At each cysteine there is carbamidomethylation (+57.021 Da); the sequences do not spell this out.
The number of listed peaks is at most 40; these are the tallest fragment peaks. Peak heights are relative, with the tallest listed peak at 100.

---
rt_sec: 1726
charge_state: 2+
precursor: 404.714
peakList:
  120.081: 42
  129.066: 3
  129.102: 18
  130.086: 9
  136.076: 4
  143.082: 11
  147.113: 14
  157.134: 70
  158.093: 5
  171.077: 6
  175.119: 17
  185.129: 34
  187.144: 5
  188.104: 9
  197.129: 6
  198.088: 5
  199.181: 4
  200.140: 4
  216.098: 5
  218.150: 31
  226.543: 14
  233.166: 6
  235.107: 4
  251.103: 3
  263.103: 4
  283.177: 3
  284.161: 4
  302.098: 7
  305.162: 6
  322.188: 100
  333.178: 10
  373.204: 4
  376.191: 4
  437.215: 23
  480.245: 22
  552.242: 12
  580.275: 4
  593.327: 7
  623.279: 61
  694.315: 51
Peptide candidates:
1) NTIFDAK	0.98
Chemical formula: C36H57N9O12
Intensity explained: 27%
Cleavages seen: 5 of 6
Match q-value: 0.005
Observed mass: 807.413 Da
Labelled peaks:
- imm F, 120.081
- y1-H2O, 129.102
- y1-NH3, 130.086
- y1, 147.113
- a2, 188.104
- b2-H2O, 198.088
- y2-H2O, 200.140
- b2, 216.098
- y2, 218.150
- y3, 333.178
- y4, 480.245
- y5, 593.327

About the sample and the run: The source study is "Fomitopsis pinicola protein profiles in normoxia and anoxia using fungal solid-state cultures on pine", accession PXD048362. Sample organism: Fomitopsis pinicola. The digest was prepared with trypsin. MS/MS acquired on Orbitrap Exploris 480.